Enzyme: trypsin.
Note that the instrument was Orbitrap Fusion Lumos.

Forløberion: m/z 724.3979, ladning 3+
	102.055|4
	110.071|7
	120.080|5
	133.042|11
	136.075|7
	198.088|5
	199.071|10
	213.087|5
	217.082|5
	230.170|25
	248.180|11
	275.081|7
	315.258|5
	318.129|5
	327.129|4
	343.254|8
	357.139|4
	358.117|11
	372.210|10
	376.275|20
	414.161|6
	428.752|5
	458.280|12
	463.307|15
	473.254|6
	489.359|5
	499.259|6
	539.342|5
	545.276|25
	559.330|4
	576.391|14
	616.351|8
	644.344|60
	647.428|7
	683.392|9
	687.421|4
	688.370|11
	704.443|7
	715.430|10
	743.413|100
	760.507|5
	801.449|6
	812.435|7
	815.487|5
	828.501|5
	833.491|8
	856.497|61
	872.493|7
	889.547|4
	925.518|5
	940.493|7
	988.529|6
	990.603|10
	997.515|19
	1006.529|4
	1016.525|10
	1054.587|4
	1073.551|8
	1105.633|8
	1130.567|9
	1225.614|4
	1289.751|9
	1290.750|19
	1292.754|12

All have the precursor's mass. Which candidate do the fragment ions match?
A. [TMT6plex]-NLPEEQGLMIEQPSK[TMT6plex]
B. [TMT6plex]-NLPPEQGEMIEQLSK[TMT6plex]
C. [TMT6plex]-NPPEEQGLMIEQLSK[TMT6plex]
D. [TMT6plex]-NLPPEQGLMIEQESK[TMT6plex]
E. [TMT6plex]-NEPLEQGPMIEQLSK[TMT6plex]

E.

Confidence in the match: 99%
Explained peaks: [(230.170, "intact tag"), (376.275, "y1"), (997.515, "b7"), (463.307, "y2"), (576.391, "y3"), (683.392, "b4"), (833.491, "y5"), (616.351, "y9 2+"), (812.435, "b5"), (704.443, "y4"), (940.493, "b6"), (473.254, "b2"), (815.487, "y5-H2O"), (102.055, "Imm-E"), (1225.614, "b9"), (687.421, "y4-NH3")]